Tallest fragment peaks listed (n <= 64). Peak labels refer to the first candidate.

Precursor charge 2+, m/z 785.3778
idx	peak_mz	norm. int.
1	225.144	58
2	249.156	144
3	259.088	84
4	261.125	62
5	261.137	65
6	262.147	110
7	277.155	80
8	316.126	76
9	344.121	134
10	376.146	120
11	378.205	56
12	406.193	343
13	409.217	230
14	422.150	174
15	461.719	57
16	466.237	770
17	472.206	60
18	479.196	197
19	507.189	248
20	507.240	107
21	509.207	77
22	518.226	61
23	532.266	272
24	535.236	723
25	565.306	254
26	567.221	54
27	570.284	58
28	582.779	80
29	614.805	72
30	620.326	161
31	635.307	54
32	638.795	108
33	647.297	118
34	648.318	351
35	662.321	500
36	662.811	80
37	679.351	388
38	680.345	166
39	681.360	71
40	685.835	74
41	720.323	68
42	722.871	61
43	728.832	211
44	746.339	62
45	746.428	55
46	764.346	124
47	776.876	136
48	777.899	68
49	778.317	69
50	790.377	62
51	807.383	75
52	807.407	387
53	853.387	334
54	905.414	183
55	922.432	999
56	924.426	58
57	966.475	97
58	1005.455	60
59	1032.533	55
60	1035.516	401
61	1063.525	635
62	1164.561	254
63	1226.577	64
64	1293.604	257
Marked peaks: 249.156 is a2, 262.147 is y2, 277.155 is b2, 378.205 is a3, 406.193 is b3, 409.217 is y3, 422.150 is YEE internal, 461.719 is y8^2, 466.237 is y4, 507.240 is a4, 535.236 is b4, 565.306 is y5, 582.779 is y10^2, 620.326 is a5, 638.795 is y11-17^2, 647.297 is y11^2, 648.318 is b5, 662.321 is y6-17, 679.351 is y6, 720.323 is y12-17^2, 728.832 is y12^2, 790.377 is y7-17, 807.407 is y7, 905.414 is y8-17, 922.432 is y8, 1005.455 is b8, 1035.516 is y9, 1164.561 is y10, 1293.604 is y11
Best hit: LYEEIDQNVGFSR (prob. 99%)
Molecular formula: C69H104N18O24
Calculated mass: 1568.7471 Da
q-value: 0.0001
Protein: Steroid 17-alpha-hydroxylase/17,20 lyase (CYP17A1, P05093)
Taxon: Homo sapiens

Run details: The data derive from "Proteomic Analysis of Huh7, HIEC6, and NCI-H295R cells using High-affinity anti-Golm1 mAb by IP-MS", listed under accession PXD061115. Sample: Homo sapiens. The sample was digested using trypsin. Measurements were performed with Bruker Daltonics timsTOF series as the instrument.